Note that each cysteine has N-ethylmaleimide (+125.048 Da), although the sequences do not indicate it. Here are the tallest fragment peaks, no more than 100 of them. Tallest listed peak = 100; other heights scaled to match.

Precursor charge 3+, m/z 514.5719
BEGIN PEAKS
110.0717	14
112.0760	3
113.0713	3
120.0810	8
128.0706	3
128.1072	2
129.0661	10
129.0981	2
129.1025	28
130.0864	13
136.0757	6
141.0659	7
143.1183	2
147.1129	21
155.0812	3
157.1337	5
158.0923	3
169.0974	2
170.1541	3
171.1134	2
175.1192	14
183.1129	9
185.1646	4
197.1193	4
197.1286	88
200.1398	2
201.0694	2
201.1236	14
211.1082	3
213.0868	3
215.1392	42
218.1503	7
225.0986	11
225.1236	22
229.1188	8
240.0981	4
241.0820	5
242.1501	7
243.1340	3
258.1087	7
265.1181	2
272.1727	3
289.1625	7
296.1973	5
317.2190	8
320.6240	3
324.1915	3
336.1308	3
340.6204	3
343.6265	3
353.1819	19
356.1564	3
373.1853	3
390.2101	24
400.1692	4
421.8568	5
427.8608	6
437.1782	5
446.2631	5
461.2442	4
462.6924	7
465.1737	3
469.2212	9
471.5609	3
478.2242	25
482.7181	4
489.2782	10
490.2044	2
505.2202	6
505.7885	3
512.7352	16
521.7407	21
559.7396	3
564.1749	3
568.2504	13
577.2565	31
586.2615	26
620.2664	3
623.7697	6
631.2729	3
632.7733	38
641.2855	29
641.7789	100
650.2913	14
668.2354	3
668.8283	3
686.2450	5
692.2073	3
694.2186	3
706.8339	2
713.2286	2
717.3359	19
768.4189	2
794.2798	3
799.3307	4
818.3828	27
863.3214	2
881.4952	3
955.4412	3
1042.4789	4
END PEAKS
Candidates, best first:
  ELQESHTCVTNR (firm)
Mods: only the fixed ones; Precursor error: -0.1 ppm; Explained intensity: 55%; Stretches of unproven order: none
Peak labels:
175.1192 → y1 +R
289.1625 → y2 +N
390.2101 → y3 +T
489.2782 → y4 +V
717.3359 → y5 +C
818.3828 → y6 +T
955.4412 → y7 +H
478.2242 → y7^2
1042.4789 → y8 +S
521.7407 → y8^2
586.2615 → y9^2 +E
650.2913 → y10^2 +Q
706.8339 → y11^2 +L
471.5609 → y11^3
243.1340 → b2 +EL
158.0923 → y1-NH3
373.1853 → y3-NH3
469.2212 → y7-H2O^2
512.7352 → y8-H2O^2
577.2565 → y9-H2O^2
641.2855 → y10-H2O^2
641.7789 → y10-NH3^2
225.1236 → b2-H2O
353.1819 → b3-H2O
215.1392 → a2
183.1129 → VT-H2O internal
201.1236 → VT internal
225.0986 → SH internal
240.0981 → QE-H2O internal
242.1501 → LQ internal
258.1087 → QE internal
110.0717 → immonium H

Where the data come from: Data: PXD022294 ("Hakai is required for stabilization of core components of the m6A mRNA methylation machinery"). Sampled organism(s): Drosophila melanogaster. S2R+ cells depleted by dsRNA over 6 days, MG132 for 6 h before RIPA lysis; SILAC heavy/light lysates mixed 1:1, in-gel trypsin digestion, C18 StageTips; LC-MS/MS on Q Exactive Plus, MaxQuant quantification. Recorded for this sample: strain: S2R+; material: cells; genotype: control knockdown (lacZ dsRNA). The enzyme used for digestion was trypsin. How were the spectra acquired? On Q Exactive Plus, using HCD.